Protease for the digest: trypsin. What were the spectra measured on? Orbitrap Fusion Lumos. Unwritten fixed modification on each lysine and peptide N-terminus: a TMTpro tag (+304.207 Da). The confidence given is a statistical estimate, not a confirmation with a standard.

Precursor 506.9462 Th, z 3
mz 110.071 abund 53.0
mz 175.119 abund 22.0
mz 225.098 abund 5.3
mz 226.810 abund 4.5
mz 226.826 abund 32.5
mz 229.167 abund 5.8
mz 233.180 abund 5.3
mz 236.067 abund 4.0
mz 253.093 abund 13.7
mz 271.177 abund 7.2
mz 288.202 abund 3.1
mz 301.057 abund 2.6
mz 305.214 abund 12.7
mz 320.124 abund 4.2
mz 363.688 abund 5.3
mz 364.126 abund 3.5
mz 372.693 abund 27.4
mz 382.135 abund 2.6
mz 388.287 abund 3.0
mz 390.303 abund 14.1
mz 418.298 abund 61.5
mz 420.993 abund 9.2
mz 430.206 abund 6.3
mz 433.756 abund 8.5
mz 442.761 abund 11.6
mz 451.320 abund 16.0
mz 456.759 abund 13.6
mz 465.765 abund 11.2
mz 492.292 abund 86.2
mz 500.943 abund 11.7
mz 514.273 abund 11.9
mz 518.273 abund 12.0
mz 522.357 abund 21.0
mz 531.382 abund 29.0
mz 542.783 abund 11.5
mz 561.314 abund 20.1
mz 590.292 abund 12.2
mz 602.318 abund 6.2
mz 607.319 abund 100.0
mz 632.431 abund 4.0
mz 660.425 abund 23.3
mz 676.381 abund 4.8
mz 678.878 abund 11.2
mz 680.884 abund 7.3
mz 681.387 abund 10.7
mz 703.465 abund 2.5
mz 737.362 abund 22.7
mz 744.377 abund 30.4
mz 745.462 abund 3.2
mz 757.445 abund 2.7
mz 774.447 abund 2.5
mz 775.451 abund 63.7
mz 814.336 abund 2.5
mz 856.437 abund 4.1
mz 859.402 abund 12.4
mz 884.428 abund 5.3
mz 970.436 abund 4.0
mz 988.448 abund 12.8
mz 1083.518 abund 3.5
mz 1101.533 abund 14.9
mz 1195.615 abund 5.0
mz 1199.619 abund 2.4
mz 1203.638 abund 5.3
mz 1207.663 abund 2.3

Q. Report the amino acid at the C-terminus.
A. The residue is arginine (R).

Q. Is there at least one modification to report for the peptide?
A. Yes. Modification(s): deamidation on N6.

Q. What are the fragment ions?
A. 175.119 y1 | 288.202 y2 | 492.292 y4 | 607.319 y5 | 744.377 y6 | 372.693 y6++ | 859.402 y7 | 430.206 y7++ | 988.448 y8 | 1101.533 y9 | 418.298 b1 | 531.382 b2 | 660.425 b3 | 775.451 b4 | 456.759 b5++ | 514.273 b6++ | 542.783 b7++ | 271.177 y2-NH3 | 590.292 y5-NH3 | 970.436 y8-H2O | 1083.518 y9-H2O | 757.445 b4-H2O | 390.303 a1 | 632.431 a3 | 500.943 p-H2O+++ | 225.098 internal DH-CO | 253.093 internal DH | 320.124 internal N[Deamidated]GF | 364.126 internal EDH-H2O | 382.135 internal EDH | 110.071 imm H | 305.214 tag ion

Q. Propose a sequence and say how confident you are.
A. IIEDHN[Deamidated]GFIR (very high)

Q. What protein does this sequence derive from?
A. histidine kinase (ntrY, Q6MIW0), residues 700 to 709.

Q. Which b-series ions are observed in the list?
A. b1, b2, b3, b4, b5, b6 and b7.